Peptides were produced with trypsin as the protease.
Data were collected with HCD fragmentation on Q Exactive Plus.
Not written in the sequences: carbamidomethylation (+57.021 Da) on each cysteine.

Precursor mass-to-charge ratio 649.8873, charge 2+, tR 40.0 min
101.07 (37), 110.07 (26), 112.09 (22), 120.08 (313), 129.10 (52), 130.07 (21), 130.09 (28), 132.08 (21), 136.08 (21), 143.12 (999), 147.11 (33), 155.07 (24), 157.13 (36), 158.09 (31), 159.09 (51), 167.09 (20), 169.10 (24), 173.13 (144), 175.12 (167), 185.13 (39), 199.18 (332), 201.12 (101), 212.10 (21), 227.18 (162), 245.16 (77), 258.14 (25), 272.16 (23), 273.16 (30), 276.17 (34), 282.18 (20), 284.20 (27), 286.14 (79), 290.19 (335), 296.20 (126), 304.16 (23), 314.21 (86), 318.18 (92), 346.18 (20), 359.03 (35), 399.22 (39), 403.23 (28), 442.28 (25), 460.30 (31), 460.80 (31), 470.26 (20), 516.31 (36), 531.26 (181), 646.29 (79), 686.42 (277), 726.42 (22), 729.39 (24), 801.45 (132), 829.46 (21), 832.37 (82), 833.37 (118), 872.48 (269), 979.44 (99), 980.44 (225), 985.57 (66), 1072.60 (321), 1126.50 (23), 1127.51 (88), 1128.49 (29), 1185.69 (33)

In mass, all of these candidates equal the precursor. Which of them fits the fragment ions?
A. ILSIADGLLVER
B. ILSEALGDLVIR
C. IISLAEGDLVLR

Answer: A, ILSIADGLLVER.

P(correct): 0.99
Peak assignments: 199.18 (a2), 1072.60 (y10), 686.42 (y6), 872.48 (y8), 175.12 (y1), 227.18 (b2), 801.45 (y7), 296.20 (b3-H2O), 314.21 (b3), 286.14 (internal DGL), 985.57 (y9), 399.22 (internal DGLL), 516.31 (y4), 1185.69 (y11), 158.09 (y1-NH3), 403.23 (y3), 284.20 (internal GLL), 304.16 (y2), 272.16 (internal SIA), 112.09 (R-NH3 immonium)